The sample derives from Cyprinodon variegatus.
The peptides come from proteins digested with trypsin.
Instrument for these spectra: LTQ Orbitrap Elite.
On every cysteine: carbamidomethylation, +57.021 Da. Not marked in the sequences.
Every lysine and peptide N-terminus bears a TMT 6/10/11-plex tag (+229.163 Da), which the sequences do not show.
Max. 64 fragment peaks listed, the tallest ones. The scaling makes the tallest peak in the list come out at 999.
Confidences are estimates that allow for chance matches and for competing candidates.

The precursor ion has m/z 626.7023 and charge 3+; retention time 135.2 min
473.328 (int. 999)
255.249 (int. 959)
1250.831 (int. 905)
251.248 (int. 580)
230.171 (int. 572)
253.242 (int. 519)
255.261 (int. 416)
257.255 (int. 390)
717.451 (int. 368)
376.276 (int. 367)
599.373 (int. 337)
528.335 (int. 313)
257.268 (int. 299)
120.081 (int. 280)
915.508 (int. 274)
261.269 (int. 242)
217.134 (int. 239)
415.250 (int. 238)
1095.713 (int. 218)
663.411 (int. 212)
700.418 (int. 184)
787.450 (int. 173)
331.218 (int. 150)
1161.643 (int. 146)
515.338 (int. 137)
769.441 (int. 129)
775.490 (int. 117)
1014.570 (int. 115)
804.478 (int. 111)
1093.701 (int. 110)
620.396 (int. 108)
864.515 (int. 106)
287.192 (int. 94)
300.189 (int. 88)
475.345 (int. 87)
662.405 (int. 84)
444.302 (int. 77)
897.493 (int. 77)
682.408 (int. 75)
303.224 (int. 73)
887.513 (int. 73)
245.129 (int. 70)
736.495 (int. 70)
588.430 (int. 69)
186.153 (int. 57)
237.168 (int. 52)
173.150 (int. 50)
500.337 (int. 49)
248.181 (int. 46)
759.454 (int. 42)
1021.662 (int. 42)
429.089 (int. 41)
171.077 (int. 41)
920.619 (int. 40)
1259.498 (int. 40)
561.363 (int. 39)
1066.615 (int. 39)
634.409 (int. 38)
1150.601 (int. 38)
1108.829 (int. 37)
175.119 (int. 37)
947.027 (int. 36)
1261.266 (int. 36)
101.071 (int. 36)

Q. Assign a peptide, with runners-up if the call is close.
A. GQIATSQVFPFPK
Match confidence: near certain
Close rivals: none found

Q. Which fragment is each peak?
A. 101.071 [Q immonium], 120.081 [F immonium], 230.171 [whole tag], 237.168 [y2 2+], 287.192 [b1], 376.276 [y1], 415.250 [b2], 473.328 [y2], 500.337 [a3], 528.335 [b3], 599.373 [b4], 620.396 [y3], 682.408 [b5-H2O], 700.418 [b5], 717.451 [y4], 759.454 [a6], 769.441 [b6-H2O], 787.450 [b6], 864.515 [y5], 887.513 [a7], 897.493 [b7-H2O], 915.508 [b7], 1014.570 [b8], 1161.643 [b9]
Further peaks fit a co-eluting peptide: TLAFLVK (2+, m/z 625.42): 444.302 [b2], 475.345 [y2], 515.338 [b3], 588.430 [y3], 662.405 [b4], 775.490 [b5]